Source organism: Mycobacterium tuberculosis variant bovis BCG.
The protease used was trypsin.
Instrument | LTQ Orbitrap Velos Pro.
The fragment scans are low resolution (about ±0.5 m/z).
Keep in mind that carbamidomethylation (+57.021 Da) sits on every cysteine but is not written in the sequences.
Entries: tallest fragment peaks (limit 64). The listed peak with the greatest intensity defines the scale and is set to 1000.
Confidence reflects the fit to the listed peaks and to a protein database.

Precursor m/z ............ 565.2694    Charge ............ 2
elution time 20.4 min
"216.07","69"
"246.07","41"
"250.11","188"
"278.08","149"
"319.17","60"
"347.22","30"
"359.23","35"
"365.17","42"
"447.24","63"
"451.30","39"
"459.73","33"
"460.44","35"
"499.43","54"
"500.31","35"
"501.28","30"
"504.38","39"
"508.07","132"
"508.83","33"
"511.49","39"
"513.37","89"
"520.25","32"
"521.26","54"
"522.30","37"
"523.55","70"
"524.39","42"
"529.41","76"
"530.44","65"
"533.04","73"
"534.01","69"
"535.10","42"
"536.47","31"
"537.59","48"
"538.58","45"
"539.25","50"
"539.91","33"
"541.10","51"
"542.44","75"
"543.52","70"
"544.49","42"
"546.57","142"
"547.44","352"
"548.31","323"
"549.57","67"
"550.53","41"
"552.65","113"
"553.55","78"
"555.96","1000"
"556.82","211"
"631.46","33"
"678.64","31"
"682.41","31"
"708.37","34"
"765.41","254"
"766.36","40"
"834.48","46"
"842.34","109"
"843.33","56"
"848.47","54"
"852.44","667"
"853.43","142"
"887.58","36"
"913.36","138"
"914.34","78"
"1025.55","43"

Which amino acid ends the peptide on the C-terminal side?
Arginine, symbol R.

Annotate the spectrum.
{"y2": 246.07, "a2": 250.11, "b2": 278.08, "b3-H2O": 347.22, "y3": 359.23, "b3": 365.17, "y4": 460.44, "y9²⁺": 508.07, "precursor-H2O²⁺": 555.96, "y6": 708.37, "y7": 765.41, "y7 iso1": 766.36, "y8-H2O": 834.48, "y8": 852.44, "y8 iso1": 853.43}

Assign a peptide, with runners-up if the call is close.
NYSGM[Oxidation]TTIAR (near certain)

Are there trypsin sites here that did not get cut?
No site was missed.

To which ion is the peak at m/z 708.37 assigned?
The signal at m/z 708.37 is annotated y6: the last 6 residues (MTTIAR), charge 1+.

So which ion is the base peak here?
m/z 555.96 corresponds to precursor-H2O²⁺, i.e. the whole peptide after loss of water.

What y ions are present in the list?
y2, y3, y4, y6, y7, y8 and y9.